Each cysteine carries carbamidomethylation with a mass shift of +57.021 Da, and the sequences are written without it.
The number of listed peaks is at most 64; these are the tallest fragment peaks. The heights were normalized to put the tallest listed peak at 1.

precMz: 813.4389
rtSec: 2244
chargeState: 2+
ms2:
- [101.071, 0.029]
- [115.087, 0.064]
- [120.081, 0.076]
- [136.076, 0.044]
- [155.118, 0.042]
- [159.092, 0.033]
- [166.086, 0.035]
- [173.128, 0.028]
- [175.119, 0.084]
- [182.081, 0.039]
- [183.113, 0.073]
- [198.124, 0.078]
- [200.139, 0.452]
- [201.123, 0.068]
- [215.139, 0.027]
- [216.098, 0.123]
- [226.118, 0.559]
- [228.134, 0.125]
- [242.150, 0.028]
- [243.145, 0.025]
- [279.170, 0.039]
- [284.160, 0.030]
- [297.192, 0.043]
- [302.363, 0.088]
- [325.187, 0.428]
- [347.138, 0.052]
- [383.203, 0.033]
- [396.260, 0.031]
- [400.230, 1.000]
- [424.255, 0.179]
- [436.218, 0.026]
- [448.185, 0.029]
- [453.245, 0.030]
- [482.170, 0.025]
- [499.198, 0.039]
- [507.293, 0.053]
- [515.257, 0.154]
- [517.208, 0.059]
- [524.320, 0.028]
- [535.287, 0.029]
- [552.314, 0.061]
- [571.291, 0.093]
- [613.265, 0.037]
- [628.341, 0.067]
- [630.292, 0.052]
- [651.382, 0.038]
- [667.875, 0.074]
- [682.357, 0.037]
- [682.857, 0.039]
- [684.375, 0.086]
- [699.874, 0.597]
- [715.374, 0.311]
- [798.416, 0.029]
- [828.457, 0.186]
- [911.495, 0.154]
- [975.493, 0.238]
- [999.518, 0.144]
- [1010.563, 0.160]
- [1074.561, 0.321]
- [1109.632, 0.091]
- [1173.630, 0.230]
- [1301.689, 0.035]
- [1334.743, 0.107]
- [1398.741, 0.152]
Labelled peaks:
ion	m/z
imm. Q	101.071
int IS-CO	173.128
y1	175.119
int IS-H2O	183.113
int PQ-CO	198.124
a2	200.139
int IS	201.123
int PQ	226.118
b2	228.134
a3	297.192
b3	325.187
y3-NH3	383.203
y3	400.230
int PQVV	424.255
b4-NH3	436.218
b4	453.245
y4	515.257
a5	524.320
b5-NH3	535.287
b5	552.314
int PQVVM(ox)	571.291
y5	628.341
b6	651.382
y12-CH4SO^2	667.875
int PQVVM(ox)I	684.375
y12^2	699.874
y6	715.374
b7	798.416
y7	828.457
b8	911.495
y8	975.493
y9-CH4SO	1010.563
y9	1074.561
y10-CH4SO	1109.632
y10	1173.630
y11	1301.689
y12-CH4SO	1334.743
y12	1398.741
Interpretation: NLPQVVM(ox)ISIDPQR, 0.99
Modifications: oxidation on M7; Molecular formula: C70H120N20O22S; Mass error: +1.6 ppm; Observed mass: 1624.863 Da

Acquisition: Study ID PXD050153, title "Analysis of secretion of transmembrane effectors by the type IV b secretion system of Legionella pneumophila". Sample organism: Legionella pneumophila. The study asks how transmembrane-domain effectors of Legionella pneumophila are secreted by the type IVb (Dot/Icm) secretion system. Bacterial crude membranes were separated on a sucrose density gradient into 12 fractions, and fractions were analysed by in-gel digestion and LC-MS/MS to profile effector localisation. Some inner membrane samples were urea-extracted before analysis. Proteins were cut into peptides with trypsin. Note that the data were acquired on Q Exactive with HCD fragmentation.